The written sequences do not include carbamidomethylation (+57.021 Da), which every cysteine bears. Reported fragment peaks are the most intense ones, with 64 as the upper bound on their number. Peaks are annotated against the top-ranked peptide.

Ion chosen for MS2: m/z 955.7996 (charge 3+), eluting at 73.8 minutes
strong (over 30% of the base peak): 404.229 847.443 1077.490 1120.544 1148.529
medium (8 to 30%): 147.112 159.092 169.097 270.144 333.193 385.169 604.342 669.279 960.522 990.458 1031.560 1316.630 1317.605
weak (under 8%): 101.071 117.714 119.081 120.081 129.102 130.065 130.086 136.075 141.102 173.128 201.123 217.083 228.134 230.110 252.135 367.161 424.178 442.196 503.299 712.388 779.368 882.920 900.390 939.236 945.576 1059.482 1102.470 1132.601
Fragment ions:
147.11  y1 +K
333.19  y2 +W
404.23  y3 +A
503.30  y4 +V
604.34  y5 +T
847.44  y7 +GW
960.52  y8 +L
1031.56  y9 +A
1132.60  y10 +T
990.46  b8
1077.49  b9 +S
1148.53  b10 +A
1316.63  b12 +PA
129.10  y1-H2O
130.09  y1-NH3
1059.48  b9-H2O
141.10  internal-AP-CO
169.10  internal-AP
173.13  internal-TV-CO
201.12  internal-TV
217.08  internal-TD
252.14  internal-PAT-H2O
270.14  internal-PAT
385.17  internal-PATD
136.08  Y immonium
159.09  W immonium
Peptide: YVLTGRYDSAPATDGSGTALGWTVAWK with a sodium ion in place of a proton (+21.982 Da); the site is not settled, probable, 90%
From protein: Streptavidin (P22629) | Position in protein: 78-104 | Taxon: Streptomyces avidinii

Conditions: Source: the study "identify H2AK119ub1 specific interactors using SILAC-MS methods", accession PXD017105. Source organism: Homo sapiens. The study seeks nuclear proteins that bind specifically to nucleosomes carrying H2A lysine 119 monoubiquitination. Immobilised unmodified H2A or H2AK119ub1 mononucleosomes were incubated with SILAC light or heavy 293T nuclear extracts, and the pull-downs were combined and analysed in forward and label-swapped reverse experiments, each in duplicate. The sample: strain: HEK293T; material: nuclear extract pull-down; extract: mononucleosome pull-down, in-gel digest; bait: H2AK119ub1 mononucleosome and unmodified H2A mononucleosome mixed. The proteins were cleaved with trypsin. The peptide ions were fragmented by HCD; the mass spectrometer was Q Exactive.